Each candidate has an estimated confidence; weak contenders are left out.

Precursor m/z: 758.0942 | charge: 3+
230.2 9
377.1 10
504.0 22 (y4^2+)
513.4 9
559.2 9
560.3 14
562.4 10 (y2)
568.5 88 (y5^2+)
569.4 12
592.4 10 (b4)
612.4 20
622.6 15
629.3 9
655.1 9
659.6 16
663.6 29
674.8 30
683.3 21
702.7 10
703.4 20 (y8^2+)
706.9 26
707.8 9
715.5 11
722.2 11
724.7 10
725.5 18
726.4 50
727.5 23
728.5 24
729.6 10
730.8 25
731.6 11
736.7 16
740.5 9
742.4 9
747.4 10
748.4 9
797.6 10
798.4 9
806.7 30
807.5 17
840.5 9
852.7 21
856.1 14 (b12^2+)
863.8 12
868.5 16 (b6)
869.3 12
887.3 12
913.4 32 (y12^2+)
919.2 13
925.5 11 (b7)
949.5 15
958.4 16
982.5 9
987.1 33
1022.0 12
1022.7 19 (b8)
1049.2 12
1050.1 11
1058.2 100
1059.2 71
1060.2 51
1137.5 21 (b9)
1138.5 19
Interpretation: [TMT6plex]-AFSGYLGPDESK[TMT6plex]WK[TMT6plex], 0.99
Mods: a TMT 6/10/11-plex tag on the N-terminus, a TMT 6/10/11-plex tag on K12 and a TMT 6/10/11-plex tag on K14
Theoretical neutral mass: 2271.2508 Da
Precursor mass error: +4.4 ppm
Explained intensity: 21%
Bond coverage: 8 of 13
Source protein: S-formylglutathione hydrolase (Esd, Q9R0P3)
Precursor neutral mass: 2271.261 Da

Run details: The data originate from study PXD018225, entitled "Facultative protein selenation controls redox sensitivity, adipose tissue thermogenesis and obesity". In terms of species, the sample is from Mus musculus. The digesting enzyme was trypsin. Instrument used: LTQ Orbitrap Velos. Fragmentation used: CID. Fragment masses are of low resolution, good to about 0.5 m/z.